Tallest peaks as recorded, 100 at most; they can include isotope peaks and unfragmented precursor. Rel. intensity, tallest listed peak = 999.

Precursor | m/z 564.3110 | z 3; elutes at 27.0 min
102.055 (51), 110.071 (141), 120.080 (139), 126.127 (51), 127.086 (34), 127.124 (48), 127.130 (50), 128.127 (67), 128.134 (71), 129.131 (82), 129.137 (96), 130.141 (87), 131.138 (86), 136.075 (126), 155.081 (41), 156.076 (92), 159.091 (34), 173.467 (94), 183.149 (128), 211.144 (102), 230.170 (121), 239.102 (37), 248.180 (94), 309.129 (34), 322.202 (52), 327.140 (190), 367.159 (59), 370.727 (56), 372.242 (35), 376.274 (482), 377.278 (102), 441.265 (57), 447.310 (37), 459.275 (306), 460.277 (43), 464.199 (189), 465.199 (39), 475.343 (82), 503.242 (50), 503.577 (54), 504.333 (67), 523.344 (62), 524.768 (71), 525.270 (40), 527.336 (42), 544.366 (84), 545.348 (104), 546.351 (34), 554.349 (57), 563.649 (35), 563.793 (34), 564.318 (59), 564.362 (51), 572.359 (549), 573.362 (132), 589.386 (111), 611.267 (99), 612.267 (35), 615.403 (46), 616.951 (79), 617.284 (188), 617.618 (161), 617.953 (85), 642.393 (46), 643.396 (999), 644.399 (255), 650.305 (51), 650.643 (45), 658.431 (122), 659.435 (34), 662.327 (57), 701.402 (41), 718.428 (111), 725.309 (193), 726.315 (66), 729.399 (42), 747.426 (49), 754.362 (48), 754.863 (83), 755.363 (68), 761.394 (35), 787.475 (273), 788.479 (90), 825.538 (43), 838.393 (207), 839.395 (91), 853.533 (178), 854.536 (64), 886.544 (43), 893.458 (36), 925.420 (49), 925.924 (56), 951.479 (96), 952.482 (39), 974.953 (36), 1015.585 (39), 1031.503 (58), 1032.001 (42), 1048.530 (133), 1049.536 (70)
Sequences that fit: {"(tmt)-AASLAPLLNFHGGGH": "confident"}
Mods: a TMT 6/10/11-plex tag on the N-terminus | Error: -2.5 ppm | Intensity explained: 59% | Bonds covered: 11 of 14 | Protein: Superoxide dismutase (CTHT_0019550, G0S339) | Protein positions: 87-101 | Species: Chaetomium thermophilum | Order not shown by the fragments: A1-A2
Ion assignments:
643.396 b5
572.359 b4
459.275 b3
644.399 b5 iso1
838.393 y8
725.309 y7
327.140 y4
464.199 y5
853.533 b7
110.071 Imm-H
120.080 Imm-F
1048.530 y10
573.362 b4 iso1
183.149 internal-PL-CO
230.170 cleaved tag
211.144 internal-PL
611.267 y6
951.479 y9
129.137 tag reporter
156.076 y1
839.395 y8 iso1
130.141 tag reporter
131.138 tag reporter
544.366 a4
129.131 tag reporter
128.134 tag reporter
524.768 y10++
1049.536 y10 iso1
128.127 tag reporter
726.315 y7 iso1
854.536 b7 iso1
1031.503 y10-NH3
554.349 b4-H2O
441.265 b3-H2O
126.127 tag reporter
127.130 tag reporter
127.124 tag reporter
615.403 a5
825.538 a7
460.277 b3 iso1
525.270 y10++ iso1
952.482 y9 iso1
465.199 y5 iso1
372.242 b2
612.267 y6 iso1
309.129 y4-H2O

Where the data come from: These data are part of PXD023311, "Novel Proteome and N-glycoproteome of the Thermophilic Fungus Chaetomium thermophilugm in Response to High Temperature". Source species: Thermochaetoides thermophila. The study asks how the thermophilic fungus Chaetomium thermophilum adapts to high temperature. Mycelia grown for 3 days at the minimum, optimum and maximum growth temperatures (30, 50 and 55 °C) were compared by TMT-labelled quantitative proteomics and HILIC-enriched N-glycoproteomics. The proteins had been digested by trypsin. Acquisition: HCD on Q Exactive Plus.